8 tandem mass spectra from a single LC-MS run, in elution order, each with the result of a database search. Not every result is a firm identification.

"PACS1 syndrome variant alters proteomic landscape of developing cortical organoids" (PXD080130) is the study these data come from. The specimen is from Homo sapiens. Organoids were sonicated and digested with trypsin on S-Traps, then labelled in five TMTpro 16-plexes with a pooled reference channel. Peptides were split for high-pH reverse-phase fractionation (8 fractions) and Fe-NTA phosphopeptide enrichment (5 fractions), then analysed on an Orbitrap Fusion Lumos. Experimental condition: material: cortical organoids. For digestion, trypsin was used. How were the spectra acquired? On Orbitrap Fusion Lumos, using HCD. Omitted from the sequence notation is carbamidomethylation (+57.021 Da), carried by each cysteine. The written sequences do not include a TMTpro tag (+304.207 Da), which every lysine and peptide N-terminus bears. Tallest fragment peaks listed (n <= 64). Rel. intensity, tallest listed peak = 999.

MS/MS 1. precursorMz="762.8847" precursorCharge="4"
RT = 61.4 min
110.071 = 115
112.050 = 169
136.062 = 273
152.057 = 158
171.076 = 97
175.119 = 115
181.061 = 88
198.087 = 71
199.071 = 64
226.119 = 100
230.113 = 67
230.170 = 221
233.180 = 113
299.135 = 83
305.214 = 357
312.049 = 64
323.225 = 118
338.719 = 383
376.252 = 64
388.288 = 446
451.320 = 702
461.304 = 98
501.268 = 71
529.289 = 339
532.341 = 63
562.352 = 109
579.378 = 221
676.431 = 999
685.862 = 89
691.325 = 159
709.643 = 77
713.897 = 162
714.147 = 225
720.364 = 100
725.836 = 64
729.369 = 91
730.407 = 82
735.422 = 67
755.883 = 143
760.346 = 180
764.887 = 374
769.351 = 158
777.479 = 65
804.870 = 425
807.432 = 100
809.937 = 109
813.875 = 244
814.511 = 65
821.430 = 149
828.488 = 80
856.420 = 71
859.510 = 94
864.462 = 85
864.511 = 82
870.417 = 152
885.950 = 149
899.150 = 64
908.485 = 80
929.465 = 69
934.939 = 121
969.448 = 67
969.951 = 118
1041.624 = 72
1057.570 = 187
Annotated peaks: y(1) at 451.32, y(2) at 579.38, y(3) at 676.43, y(3) 2+ at 338.72, y(4) at 777.48, y(5) at 864.51, b(1) at 376.25, b(5) at 859.51, b(9) 2+ at 691.33, b(12) 2+ at 813.88, b(13) 2+ at 870.42, b(14) 2+ at 934.94, y(2)-NH3 at 562.35, b(7)-H3PO4 at 1057.57, b(7)-H3PO4 2+ at 529.29, b(10)-H2O 2+ at 725.84, b(11)-H3PO4 2+ at 729.37, b(11)-H2O 2+ at 769.35, b(12)-H3PO4 2+ at 764.89, b(12)-H2O 2+ at 804.87, b(13)-H3PO4 2+ at 821.43, b(14)-H3PO4 2+ at 885.95, b(15)-H3PO4 2+ at 929.47, b(15)-H2O 2+ at 969.45, PQ internal at 226.12, TQ internal at 230.11, intact tag at 305.21, b(15)-H2O 2+ iso1 at 969.95
Putative peptide: AQQRAES(ph)PESSAIESTQSTPQK [99%]
Modifications: phosphorylation on S7
Precursor mass error: +1.3 ppm
Bond coverage: 11 of 21
Organism: Homo sapiens
Residues the ladder does not order: Q2-A5, E6-E9, S10-A12, S15-Q17

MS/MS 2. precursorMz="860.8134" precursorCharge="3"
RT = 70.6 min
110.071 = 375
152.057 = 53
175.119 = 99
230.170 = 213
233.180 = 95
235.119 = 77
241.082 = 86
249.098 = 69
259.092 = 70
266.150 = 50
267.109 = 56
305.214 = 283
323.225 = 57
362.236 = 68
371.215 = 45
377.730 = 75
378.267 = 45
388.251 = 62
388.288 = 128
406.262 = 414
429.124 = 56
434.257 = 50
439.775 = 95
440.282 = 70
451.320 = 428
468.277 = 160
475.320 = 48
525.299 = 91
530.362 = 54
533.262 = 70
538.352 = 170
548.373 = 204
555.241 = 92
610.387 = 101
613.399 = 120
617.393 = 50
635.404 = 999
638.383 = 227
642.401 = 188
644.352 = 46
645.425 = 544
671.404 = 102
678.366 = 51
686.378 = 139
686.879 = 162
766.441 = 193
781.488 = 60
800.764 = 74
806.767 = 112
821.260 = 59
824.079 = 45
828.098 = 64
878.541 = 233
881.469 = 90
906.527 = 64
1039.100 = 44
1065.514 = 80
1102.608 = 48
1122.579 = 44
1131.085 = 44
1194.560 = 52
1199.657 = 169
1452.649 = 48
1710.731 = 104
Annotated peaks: y(1) at 451.32, y(2) at 548.37, y(3) at 645.43, y(8) at 1102.61, y(9) at 1199.66, b(1) at 406.26, b(4) at 671.40, y(2)-H2O at 530.36, y(12)-H3PO4 2+ at 906.53, y(15)-H3PO4 2+ at 1039.10, b(7)-H3PO4 2+ at 642.40, a(1) at 378.27, a(2) at 475.32, PPA internal at 266.15, PPSSGE internal at 555.24, intact tag at 305.21
Putative peptide: TPPAPKT(ph)PPSSGEPPK [90%]
Modifications: phosphorylation on T7
Precursor mass error: +0.1 ppm
Bond coverage: 7 of 15
Organism: Homo sapiens
Residues the ladder does not order: P2-A4, P5-T7, P9-E13

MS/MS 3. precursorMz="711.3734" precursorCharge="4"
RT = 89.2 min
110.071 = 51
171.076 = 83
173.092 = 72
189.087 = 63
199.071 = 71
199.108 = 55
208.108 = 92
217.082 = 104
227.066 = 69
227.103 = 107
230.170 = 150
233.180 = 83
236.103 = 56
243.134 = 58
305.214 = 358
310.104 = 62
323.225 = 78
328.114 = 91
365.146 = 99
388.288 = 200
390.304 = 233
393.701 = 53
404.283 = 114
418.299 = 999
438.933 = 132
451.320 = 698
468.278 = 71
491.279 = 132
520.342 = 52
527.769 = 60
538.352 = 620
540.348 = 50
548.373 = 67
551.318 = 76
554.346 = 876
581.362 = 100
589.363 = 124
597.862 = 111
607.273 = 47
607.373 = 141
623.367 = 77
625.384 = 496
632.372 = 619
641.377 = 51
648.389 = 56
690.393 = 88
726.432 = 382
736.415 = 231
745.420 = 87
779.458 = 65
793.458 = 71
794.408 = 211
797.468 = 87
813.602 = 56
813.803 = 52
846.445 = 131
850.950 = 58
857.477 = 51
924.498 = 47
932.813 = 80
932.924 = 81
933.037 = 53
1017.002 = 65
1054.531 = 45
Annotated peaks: y(1) at 451.32, y(2) at 538.35, y(3) at 625.38, y(4) at 726.43, y(5) at 797.47, b(1) at 418.30, b(4) 2+ at 554.35, b(5) 2+ at 597.86, b(8) 2+ at 794.41, b(9) 2+ at 850.95, y(2)-H2O at 520.34, y(3)-H2O at 607.37, y(5)-H2O at 779.46, b(6)-H3PO4 2+ at 632.37, b(8)-H3PO4 2+ at 745.42, a(1) at 390.30, TS-H2O internal at 171.08, TA internal at 173.09, TS internal at 189.09, DT-H2O internal at 199.07, PE-CO internal at 199.11, DT internal at 217.08, PE internal at 227.10, EL internal at 243.13, PCK internal at 690.39, intact tag at 305.21
Putative peptide: IPCKSS(ph)PELEDTATSSK [95%]
Modifications: phosphorylation on S6
Precursor mass error: -0.3 ppm
Bond coverage: 10 of 16
Organism: Homo sapiens
Residues the ladder does not order: P2-K4, S6-E8, E10-T12

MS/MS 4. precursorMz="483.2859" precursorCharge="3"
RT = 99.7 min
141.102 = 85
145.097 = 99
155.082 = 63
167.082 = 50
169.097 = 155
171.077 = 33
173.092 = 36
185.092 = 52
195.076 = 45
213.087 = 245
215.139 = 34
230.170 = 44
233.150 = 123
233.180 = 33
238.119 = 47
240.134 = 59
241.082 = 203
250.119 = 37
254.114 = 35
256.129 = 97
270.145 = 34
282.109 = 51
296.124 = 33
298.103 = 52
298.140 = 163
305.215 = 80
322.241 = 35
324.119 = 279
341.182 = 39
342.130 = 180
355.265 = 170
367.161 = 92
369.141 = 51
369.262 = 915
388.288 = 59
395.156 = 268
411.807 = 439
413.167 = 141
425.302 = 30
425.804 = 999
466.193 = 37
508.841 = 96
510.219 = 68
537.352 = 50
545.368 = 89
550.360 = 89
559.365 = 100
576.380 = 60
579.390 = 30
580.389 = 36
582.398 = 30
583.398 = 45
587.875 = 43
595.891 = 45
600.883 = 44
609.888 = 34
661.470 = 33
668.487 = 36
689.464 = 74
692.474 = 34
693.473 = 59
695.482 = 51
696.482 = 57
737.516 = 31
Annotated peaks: y(2) at 233.15, b(1) at 737.52, b(1) 2+ at 369.26, b(2) 2+ at 425.80, y(2)-H2O at 215.14, b(4)-H3PO4 2+ at 508.84, b(5)-H3PO4 2+ at 559.37, b(6)-H3PO4 2+ at 609.89, intact tag at 305.22
Putative peptide: KLPS(ph)TTL [95%]
Modifications: phosphorylation on S4
Precursor mass error: +1.0 ppm
Bond coverage: 3 of 6
Organism: Homo sapiens
Residues the ladder does not order: P3-T5, T6-L7

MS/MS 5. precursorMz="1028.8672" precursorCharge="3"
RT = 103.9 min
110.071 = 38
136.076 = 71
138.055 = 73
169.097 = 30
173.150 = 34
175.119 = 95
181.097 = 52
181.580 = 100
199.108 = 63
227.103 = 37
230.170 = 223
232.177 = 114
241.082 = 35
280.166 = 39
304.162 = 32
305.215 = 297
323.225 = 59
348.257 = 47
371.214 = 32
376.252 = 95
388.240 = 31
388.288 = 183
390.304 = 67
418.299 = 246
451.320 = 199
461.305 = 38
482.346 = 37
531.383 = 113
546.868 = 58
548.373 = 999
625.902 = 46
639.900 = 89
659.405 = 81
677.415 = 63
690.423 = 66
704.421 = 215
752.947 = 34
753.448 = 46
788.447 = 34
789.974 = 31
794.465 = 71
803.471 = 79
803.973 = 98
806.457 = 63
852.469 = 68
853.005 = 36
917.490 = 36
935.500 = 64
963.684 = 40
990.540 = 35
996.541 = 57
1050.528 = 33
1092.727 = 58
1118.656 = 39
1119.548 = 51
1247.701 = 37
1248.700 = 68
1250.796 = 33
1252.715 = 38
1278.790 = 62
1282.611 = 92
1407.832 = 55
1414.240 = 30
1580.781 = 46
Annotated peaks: y(1) at 451.32, y(2) at 548.37, y(3) at 677.42, y(4) at 806.46, y(5) at 935.50, y(6) at 1050.53, b(1) at 418.30, b(2) at 531.38, b(3) at 963.68, b(3) 2+ at 482.35, b(4) at 1092.73, b(4) 2+ at 546.87, b(6) at 1278.79, b(6) 2+ at 639.90, b(7) at 1407.83, b(7) 2+ at 704.42, b(8) 2+ at 752.95, b(9) 2+ at 803.47, b(10) 2+ at 853.01, y(3)-H2O at 659.41, y(4)-H2O at 788.45, y(5)-H2O at 917.49, y(7)-H3PO4 at 1119.55, y(8)-H3PO4 at 1282.61, b(9)-H2O 2+ at 794.47, a(1) at 390.30, a(6) at 1250.80, PT-H2O internal at 181.10, PT internal at 199.11, EP internal at 227.10, Imm-Y at 136.08, intact tag at 305.22, b(8) 2+ iso1 at 753.45, b(9) 2+ iso1 at 803.97
Putative peptide: LLKEGEEPTVYS(ph)DEEEPK [98%]
Modifications: phosphorylation on S12
Precursor mass error: +0.8 ppm
Bond coverage: 15 of 17
Organism: Homo sapiens
Residues the ladder does not order: G5-E6, Y11-S12

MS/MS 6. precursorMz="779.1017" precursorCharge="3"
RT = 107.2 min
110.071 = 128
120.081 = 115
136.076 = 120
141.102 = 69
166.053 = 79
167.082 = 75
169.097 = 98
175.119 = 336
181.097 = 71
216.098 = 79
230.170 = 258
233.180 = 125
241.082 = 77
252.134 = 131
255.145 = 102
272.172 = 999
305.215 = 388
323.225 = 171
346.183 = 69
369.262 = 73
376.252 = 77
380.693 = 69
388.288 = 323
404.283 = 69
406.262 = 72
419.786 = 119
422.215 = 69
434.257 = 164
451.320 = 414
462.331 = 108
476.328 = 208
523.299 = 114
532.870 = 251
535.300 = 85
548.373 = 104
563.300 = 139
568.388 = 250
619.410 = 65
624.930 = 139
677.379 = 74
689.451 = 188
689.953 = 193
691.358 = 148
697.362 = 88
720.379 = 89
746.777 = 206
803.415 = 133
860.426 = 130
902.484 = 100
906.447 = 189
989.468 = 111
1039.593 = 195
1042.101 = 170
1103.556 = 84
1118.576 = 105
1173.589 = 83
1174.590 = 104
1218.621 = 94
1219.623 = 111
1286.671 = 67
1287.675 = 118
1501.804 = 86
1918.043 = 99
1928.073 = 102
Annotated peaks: y(1) at 175.12, y(2) at 272.17, b(1) 2+ at 369.26, b(2) 2+ at 419.79, b(3) 2+ at 476.33, b(4) 2+ at 532.87, b(5) 2+ at 568.39, b(6) 2+ at 624.93, b(7) 2+ at 689.45, y(2)-NH3 at 255.15, y(5)-H3PO4 at 523.30, y(7)-H3PO4 at 697.36, y(8)-H3PO4 at 860.43, y(9)-H3PO4 at 989.47, y(11)-H3PO4 at 1173.59, y(12)-H3PO4 at 1286.67, Imm-Y at 136.08, intact tag at 305.22, b(7) 2+ iso1 at 689.95, y(11)-H3PO4 iso1 at 1174.59
Putative peptide: KTILALEYSSPAT(ph)PR [85%]; KTILALEYSS(ph)PATPR [10%]
These differ only in where the modification sits.
Modifications: phosphorylation on T13
Precursor mass error: -0.5 ppm
Bond coverage: 9 of 14
Organism: Homo sapiens
Residues the ladder does not order: Y8-T13

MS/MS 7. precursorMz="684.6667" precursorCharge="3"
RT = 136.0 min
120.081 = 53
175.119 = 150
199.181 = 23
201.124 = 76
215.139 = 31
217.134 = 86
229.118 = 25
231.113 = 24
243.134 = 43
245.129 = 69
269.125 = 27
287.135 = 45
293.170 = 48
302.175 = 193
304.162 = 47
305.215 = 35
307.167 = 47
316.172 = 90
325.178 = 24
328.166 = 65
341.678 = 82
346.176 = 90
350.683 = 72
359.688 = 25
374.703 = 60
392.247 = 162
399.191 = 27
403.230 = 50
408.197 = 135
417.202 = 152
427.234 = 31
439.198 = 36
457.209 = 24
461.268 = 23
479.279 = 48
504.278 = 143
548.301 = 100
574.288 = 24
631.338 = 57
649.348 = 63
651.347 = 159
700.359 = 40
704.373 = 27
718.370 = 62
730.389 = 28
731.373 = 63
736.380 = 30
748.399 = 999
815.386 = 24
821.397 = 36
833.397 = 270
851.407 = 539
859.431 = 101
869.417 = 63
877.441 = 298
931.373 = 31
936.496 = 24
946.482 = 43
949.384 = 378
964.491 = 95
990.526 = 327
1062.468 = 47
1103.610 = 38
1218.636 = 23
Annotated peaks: y(1) at 175.12, y(2) at 304.16, y(3) at 403.23, y(4) at 504.28, y(5) at 651.35, y(6) at 748.40, y(6) 2+ at 374.70, y(7) at 877.44, y(8) at 990.53, y(9) at 1103.61, y(10) at 1218.64, b(1) at 392.25, b(2) at 479.28, b(6) at 949.38, b(7) at 1062.47, y(2)-NH3 at 287.14, y(6)-H2O at 730.39, y(6)-NH3 at 731.37, y(7)-H2O at 859.43, b(2)-H2O at 461.27, b(3)-H3PO4 at 548.30, b(4)-H3PO4 at 649.35, b(5)-H3PO4 at 736.38, b(6)-H3PO4 at 851.41, b(6)-H2O at 931.37, b(7)-H3PO4 at 964.49, TV internal at 201.12, LE-CO internal at 215.14, PF-CO internal at 217.13, DI internal at 229.12, LE internal at 243.13, PF internal at 245.13, PFT-H2O internal at 328.17, PFT internal at 346.18, PFTVE internal at 574.29, Imm-F at 120.08, intact tag at 305.22
Putative peptide: SSS(ph)TSDILEPFTVER [75%]; SSST(ph)SDILEPFTVER [15%]
These differ only in where the modification sits.
Organism: Homo sapiens

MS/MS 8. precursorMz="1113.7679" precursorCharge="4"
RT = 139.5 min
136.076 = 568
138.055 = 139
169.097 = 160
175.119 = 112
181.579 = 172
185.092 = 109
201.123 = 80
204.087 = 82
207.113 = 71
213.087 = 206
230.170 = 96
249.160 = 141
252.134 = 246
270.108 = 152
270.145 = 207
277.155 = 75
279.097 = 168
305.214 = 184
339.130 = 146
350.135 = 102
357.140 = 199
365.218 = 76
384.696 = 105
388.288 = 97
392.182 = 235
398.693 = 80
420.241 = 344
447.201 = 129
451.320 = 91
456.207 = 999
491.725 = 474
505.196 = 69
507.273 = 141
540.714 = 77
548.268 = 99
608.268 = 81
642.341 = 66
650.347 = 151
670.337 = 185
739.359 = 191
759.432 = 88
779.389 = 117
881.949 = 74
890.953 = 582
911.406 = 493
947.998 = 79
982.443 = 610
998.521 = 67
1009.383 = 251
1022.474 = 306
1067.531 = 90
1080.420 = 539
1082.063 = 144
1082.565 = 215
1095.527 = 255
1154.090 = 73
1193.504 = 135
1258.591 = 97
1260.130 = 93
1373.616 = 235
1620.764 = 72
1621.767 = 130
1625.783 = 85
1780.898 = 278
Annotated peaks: y(1) at 175.12, y(6) at 650.35, y(7) at 779.39, y(9) at 1022.47, y(14) at 1780.90, y(14) 2+ at 890.95, y(18) 2+ at 1082.06, y(20) 2+ at 1154.09, y(22) 2+ at 1260.13, b(1) at 420.24, b(2) at 507.27, b(3) at 670.34, b(6) at 1009.38, b(7) at 1080.42, b(8) at 1193.50, y(14)-H2O 2+ at 881.95, y(28)-NH3 2+ at 1621.77, b(4)-H3PO4 at 739.36, b(6)-H3PO4 at 911.41, b(7)-H3PO4 at 982.44, b(8)-H3PO4 at 1095.53, b(9)-H3PO4 at 1258.59, b(10)-H3PO4 at 1373.62, a(3) at 642.34, PA internal at 169.10, SP internal at 185.09, SL internal at 201.12, DP internal at 213.09, LY-CO internal at 249.16, PAT-H2O internal at 252.13, PDG internal at 270.11, PAT internal at 270.15, LY internal at 277.16, YD internal at 279.10, YAD internal at 350.14, PDGS internal at 357.14, LYD internal at 392.18, PGGKD internal at 759.43, Imm-Y at 136.08, intact tag at 305.21, y(18) 2+ iso1 at 1082.57
Putative peptide: DSYS(ph)GDALYDLYADPDGSPATLPGGKDNEETSSLSR [90%]
Modifications: phosphorylation on S4
Precursor mass error: -0.9 ppm
Bond coverage: 14 of 35
Organism: Homo sapiens
Residues the ladder does not order: S4-D6, Y9-D14, P15-D16, G17-S18, P19-L22, P23-D27, N28-E29, T31-S35